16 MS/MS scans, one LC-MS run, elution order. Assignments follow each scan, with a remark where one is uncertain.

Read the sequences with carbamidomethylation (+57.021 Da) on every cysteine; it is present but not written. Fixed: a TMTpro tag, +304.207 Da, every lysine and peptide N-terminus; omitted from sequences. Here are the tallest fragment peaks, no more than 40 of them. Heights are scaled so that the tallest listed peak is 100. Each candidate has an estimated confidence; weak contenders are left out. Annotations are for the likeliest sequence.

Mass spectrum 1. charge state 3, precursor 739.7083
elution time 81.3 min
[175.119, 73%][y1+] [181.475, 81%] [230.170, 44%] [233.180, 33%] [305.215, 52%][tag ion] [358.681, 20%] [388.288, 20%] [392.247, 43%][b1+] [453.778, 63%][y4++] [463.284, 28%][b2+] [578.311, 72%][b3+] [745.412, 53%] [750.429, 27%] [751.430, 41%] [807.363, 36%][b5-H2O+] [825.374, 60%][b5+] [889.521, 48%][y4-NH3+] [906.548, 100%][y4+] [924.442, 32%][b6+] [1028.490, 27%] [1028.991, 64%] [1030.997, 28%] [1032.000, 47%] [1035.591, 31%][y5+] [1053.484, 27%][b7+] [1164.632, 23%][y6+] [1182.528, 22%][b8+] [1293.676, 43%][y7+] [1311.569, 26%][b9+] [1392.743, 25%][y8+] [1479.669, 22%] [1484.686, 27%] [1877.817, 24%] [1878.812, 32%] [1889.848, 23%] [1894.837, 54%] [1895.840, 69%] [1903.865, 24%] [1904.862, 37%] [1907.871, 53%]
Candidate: SADCSVEEEPW[Oxidation]KR
ID confidence: 0.60
Competing matches: SADCSVEEEP[Oxidation]WKR (prob. 0.10)
The doubt is over which residue is modified.
Measured neutral mass: 2216.103 Da

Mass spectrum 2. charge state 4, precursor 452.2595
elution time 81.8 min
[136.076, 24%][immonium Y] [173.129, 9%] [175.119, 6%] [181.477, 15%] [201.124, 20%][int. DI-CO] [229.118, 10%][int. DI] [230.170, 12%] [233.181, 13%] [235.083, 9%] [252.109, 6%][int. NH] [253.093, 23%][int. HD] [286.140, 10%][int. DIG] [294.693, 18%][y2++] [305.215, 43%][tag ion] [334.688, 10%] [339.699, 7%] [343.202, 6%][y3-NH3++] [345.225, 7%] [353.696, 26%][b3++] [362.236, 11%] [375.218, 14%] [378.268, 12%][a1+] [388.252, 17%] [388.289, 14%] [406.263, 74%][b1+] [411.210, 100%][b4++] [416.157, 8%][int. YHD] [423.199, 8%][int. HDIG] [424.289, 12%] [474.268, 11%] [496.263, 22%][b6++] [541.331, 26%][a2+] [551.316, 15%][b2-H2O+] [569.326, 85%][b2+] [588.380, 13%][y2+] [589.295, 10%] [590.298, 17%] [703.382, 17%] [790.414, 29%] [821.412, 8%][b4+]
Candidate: TYHDIGLNHK
ID confidence: 0.99
Modifications: only the fixed ones; Cleavages seen: 6 of 9; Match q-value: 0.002; Measured neutral mass: 1805.009 Da; Peptide ends: one end was not made by the enzyme; Order taken from the database: I5-G6, L7-N8, H9-K10

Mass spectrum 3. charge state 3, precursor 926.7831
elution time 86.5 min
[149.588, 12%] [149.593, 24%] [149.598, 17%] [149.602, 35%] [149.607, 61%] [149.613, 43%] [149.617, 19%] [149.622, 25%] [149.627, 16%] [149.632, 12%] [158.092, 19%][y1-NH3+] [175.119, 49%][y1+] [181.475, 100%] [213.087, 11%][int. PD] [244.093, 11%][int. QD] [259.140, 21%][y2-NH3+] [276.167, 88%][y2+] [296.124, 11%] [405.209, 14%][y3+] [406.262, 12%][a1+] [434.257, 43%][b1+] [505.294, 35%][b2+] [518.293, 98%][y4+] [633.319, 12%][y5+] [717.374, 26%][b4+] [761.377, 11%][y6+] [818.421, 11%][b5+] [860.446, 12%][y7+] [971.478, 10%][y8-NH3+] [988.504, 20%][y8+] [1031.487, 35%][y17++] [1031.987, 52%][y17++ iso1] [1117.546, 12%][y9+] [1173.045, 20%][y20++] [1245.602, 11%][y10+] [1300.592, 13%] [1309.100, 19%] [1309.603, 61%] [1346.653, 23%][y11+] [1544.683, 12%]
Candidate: EAPDTAEREETQQ[Deamidated]QVQDLETR
ID confidence: 0.95
Modifications: deamidation on Q13; Cleavages seen: 15 of 20; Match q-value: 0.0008; Measured neutral mass: 2777.327 Da; Order taken from the database: P3-D4, A6-E10

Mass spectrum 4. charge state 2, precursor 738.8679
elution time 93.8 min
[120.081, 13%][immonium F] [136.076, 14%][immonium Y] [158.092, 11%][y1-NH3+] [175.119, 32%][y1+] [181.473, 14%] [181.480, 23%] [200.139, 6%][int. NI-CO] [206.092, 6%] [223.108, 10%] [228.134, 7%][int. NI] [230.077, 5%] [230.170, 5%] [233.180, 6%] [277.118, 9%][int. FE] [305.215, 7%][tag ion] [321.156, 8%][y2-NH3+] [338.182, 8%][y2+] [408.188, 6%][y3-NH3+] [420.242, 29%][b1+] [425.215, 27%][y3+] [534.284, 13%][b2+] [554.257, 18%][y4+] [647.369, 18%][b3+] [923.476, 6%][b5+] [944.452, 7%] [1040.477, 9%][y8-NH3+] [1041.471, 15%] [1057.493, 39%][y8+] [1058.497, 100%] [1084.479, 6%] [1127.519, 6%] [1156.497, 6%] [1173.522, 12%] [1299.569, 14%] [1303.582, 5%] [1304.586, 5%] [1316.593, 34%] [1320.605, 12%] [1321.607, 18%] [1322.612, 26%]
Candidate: N[Deamidated]NIFEESYR
ID confidence: 0.99
Modifications: deamidation on N1; Cleavages seen: 7 of 8; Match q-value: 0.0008; Measured neutral mass: 1475.721 Da; Order taken from the database: F4-E5

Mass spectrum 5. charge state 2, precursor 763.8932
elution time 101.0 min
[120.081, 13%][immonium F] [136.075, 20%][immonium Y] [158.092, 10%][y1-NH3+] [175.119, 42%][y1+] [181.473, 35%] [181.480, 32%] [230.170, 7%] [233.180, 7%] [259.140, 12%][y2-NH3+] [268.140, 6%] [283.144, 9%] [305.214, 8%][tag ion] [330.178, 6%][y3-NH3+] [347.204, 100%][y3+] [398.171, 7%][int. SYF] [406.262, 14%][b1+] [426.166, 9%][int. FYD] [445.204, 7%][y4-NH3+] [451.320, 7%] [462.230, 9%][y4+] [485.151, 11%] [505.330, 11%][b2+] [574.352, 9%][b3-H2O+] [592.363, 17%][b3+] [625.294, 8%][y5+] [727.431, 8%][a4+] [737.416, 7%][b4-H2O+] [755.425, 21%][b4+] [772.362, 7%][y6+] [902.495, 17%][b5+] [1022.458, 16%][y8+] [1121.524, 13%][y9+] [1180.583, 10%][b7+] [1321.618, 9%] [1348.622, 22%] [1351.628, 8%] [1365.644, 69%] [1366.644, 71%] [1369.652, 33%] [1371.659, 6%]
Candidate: TVSYFYDATR
ID confidence: 0.99
Modifications: only the fixed ones; Cleavages seen: 8 of 9; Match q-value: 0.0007; Measured neutral mass: 1525.772 Da; Peptide ends: one end was not made by the enzyme; Order taken from the database: A8-T9

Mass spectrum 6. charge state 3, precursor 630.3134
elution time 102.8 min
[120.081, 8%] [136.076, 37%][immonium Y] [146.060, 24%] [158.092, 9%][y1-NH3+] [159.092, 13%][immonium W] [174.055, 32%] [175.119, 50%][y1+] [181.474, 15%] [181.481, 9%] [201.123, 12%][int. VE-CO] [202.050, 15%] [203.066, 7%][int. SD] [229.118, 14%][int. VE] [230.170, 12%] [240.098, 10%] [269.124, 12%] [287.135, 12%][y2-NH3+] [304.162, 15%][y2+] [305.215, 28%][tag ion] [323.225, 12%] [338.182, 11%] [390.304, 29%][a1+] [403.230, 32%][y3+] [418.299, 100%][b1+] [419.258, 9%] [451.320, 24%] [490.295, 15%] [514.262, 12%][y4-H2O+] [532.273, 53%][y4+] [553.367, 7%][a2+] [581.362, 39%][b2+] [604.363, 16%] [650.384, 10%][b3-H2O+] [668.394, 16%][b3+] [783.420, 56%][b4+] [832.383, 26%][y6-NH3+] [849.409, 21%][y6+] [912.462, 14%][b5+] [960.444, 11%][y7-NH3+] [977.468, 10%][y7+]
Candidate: LYSDEQW[Dioxidation]VEVER
ID confidence: 0.90
Modifications: dioxidation on W7; Cleavages seen: 10 of 11; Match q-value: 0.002; Measured neutral mass: 1887.918 Da; Order taken from the database: W7-V8

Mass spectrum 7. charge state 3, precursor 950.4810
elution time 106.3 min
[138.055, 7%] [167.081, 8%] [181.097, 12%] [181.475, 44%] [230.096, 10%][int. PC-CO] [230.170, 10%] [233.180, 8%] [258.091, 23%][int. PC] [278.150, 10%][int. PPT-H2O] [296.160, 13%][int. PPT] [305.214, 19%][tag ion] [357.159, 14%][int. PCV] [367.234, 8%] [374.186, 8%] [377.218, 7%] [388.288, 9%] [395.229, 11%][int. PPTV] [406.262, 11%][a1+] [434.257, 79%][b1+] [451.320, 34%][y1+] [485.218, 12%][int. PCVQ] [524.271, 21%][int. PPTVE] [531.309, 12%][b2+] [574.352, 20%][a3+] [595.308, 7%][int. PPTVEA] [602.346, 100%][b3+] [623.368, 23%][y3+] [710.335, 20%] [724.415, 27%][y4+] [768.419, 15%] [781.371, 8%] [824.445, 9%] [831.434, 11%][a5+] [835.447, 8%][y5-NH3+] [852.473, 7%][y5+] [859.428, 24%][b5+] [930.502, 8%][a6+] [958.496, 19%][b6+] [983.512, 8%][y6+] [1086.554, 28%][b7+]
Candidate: EPAPCVQPPTVEAN[Deamidated]AMQTGDK
ID confidence: 0.85
Modifications: deamidation on N14; Cleavages seen: 11 of 20; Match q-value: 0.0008; Measured neutral mass: 2848.421 Da; Order taken from the database: P4-C5, P8-A15, G19-D20

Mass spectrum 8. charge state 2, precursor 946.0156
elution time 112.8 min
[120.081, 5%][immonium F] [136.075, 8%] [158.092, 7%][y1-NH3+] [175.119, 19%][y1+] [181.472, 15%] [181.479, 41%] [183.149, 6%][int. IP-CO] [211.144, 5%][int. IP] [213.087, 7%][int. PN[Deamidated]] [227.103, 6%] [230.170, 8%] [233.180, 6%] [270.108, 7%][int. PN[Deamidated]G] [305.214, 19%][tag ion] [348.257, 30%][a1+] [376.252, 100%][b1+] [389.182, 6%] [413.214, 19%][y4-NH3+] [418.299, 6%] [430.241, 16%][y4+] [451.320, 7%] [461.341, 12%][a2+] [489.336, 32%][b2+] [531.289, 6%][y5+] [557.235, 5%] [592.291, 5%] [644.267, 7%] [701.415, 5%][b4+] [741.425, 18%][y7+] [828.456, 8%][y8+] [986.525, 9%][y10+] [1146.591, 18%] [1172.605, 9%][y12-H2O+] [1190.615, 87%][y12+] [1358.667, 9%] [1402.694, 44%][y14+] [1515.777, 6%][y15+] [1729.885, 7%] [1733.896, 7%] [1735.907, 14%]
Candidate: AIPN[Deamidated]GFGTSPLTPSAR
ID confidence: 0.99
Modifications: deamidation on N4; Cleavages seen: 9 of 15; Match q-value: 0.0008; Measured neutral mass: 1890.017 Da; Order taken from the database: P3-N4, G5-F6, G7-T8, P10-L11, P13-A15

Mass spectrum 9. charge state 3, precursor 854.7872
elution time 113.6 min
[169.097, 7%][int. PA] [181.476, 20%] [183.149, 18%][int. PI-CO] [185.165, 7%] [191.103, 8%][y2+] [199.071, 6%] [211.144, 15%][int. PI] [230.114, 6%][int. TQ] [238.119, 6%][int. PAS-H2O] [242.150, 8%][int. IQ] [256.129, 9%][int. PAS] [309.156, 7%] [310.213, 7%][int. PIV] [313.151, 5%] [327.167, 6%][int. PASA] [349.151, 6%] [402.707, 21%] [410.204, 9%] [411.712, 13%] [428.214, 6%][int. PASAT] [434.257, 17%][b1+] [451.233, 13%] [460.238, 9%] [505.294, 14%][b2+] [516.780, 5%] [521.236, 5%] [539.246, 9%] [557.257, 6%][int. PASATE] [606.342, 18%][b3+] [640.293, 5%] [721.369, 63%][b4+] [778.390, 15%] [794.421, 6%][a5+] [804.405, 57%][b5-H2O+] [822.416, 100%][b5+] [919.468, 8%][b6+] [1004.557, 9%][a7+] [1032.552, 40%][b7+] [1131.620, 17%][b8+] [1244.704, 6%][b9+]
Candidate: EATDTPIVIQPASATETTQLTA
ID confidence: 0.90
Modifications: only the fixed ones; Cleavages seen: 10 of 21; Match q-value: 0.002; Measured neutral mass: 2561.340 Da; Peptide ends: one end was not made by the enzyme; Order taken from the database: Q10-L20, T21-A22

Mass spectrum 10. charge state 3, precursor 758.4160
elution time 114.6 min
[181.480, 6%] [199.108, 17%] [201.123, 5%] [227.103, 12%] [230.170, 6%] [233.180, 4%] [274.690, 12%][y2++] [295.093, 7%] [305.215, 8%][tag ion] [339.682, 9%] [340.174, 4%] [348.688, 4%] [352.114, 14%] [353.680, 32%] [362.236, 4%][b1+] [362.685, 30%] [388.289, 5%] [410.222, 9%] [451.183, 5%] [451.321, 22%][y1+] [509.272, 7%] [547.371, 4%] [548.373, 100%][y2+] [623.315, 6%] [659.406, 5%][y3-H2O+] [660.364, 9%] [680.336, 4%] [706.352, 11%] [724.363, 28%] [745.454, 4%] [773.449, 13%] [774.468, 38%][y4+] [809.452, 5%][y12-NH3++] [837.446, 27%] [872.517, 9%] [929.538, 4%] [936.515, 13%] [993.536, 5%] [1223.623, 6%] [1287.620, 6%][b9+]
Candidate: GM[Dioxidation]NTLVGYDLVPEPK
ID confidence: 0.35
Measured neutral mass: 2272.226 Da

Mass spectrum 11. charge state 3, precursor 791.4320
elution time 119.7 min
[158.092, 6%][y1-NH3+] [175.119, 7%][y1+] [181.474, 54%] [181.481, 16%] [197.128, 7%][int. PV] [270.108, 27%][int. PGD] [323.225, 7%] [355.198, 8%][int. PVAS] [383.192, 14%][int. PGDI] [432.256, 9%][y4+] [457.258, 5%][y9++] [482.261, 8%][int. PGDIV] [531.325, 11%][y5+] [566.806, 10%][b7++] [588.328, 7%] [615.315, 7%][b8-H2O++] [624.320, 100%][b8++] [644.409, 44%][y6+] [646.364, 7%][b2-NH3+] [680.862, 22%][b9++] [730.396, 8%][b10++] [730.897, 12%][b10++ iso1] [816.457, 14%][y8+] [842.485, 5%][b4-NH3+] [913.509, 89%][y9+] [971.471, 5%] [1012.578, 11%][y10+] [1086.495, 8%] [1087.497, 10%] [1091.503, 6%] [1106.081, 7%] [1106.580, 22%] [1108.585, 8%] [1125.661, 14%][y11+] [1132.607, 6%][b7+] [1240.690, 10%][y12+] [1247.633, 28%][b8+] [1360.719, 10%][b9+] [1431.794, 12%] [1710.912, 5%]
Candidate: W[Oxidation]RPVASDDIVPGDIVSIGR
ID confidence: 0.70
Measured neutral mass: 2371.274 Da

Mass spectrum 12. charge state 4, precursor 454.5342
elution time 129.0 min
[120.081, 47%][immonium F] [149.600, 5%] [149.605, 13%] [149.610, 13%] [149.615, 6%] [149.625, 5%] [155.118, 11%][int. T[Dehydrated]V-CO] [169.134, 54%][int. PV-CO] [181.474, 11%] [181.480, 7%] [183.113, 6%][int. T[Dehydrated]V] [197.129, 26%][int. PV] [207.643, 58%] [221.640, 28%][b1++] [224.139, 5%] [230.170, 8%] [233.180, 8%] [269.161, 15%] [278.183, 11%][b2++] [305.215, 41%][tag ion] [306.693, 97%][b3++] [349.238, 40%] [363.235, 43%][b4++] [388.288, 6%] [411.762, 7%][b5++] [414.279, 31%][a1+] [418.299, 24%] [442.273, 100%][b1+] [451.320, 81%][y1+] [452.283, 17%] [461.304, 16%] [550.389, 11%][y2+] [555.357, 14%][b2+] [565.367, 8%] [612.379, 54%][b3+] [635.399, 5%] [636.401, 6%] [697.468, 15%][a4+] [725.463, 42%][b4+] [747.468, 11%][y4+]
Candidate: HLGLPVFNT[Dehydrated]VK
ID confidence: 0.85
Modifications: dehydration on T9; Cleavages seen: 8 of 10; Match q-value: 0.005; Measured neutral mass: 1814.108 Da; Order taken from the database: V6-F7, N8-T9

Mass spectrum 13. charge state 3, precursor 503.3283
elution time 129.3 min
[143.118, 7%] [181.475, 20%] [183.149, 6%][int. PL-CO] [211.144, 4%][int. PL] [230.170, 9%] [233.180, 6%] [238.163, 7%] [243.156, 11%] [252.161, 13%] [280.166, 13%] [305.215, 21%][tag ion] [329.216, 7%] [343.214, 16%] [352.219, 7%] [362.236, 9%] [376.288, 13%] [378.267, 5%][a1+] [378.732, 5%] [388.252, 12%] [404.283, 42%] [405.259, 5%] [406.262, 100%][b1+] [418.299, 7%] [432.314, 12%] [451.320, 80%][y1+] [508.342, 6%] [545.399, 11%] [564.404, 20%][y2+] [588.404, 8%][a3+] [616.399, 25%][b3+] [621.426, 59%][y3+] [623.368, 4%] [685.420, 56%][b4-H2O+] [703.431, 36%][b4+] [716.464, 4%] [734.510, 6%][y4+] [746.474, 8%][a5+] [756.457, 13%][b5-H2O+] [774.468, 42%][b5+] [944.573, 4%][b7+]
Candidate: TPLSALGLK
ID confidence: 0.99
Modifications: only the fixed ones; Cleavages seen: 7 of 8; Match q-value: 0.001; Measured neutral mass: 1506.963 Da; Order taken from the database: P2-L3

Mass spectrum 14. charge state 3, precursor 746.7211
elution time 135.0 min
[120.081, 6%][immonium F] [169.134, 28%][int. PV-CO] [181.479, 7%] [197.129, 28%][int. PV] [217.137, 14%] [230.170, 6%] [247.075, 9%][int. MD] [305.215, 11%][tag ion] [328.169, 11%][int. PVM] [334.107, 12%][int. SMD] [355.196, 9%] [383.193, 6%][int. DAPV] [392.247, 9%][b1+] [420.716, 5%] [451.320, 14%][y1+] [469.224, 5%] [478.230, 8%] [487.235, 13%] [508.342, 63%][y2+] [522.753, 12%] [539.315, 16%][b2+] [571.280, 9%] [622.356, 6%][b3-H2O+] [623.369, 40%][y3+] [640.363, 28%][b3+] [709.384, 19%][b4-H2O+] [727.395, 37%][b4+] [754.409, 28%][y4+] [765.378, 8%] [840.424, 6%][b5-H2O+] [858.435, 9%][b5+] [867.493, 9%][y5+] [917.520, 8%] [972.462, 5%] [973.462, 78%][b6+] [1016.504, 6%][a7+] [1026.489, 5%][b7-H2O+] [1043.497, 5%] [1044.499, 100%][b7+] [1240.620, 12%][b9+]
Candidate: SFTSMDAPVMIMN[Deamidated]GK
ID confidence: 0.99
Modifications: deamidation on N13; Cleavages seen: 13 of 14; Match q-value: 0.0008; Measured neutral mass: 2237.141 Da; Order taken from the database: P8-V9

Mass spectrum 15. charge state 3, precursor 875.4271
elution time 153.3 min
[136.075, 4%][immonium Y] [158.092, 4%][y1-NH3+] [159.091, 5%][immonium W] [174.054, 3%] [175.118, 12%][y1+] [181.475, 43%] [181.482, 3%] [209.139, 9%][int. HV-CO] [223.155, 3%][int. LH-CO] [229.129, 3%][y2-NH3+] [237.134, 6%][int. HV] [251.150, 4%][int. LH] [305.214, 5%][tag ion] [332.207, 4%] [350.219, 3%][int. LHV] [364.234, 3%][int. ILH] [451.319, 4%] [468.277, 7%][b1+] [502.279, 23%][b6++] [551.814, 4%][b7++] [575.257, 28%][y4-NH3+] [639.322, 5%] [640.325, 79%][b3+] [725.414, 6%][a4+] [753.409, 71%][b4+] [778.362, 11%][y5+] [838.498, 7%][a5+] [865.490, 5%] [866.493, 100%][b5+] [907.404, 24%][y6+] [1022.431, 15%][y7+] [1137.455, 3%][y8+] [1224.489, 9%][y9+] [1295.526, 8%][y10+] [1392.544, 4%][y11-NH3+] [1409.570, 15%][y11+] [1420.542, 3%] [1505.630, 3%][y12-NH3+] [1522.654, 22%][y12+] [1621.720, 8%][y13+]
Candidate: YGDILHVINASDDEWW[Dioxidation]QAR
ID confidence: 0.75
Competing matches: YGDILHVINASDDEW[Dioxidation]WQAR (prob. 0.10)
The doubt is over which residue is modified.
Measured neutral mass: 2623.259 Da

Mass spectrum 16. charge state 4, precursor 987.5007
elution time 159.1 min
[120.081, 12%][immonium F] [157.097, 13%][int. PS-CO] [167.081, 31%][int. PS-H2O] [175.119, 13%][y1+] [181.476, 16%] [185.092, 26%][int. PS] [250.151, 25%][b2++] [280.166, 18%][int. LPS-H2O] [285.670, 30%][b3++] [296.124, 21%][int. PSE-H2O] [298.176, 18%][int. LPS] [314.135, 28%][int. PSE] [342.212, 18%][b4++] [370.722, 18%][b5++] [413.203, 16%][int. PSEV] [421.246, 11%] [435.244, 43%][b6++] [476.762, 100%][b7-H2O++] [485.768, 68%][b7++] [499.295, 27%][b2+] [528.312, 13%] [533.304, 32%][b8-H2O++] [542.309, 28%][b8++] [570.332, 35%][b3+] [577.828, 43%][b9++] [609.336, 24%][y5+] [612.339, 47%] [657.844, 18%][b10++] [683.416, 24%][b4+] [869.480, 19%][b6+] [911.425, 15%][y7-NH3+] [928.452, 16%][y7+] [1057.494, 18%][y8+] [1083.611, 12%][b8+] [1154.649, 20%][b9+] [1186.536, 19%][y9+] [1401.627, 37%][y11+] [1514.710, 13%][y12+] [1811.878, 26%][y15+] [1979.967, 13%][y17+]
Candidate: GHALGETLACLPSEVQPAPSLLSQEEW[Trp->Kynurenin]ESLFSR
ID confidence: 0.85
Modifications: oxidation to kynurenine on W27; Cleavages seen: 18 of 32; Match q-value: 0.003; Measured neutral mass: 3945.974 Da; Order taken from the database: G1-H2, L11-Q16, P17-A18, P19-L21, S23-Q24, W27-E28, S29-S32

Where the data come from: Organisms in this study: Homo sapiens and Mus musculus. Recorded for this sample: run type: fraction series; material: hippocampus; tmt channels: wild type and Crbn knockout mice (4 each); fraction: 14. Proteins were proteolysed with trypsin. Instrument = Orbitrap Eclipse; fragmentation = HCD.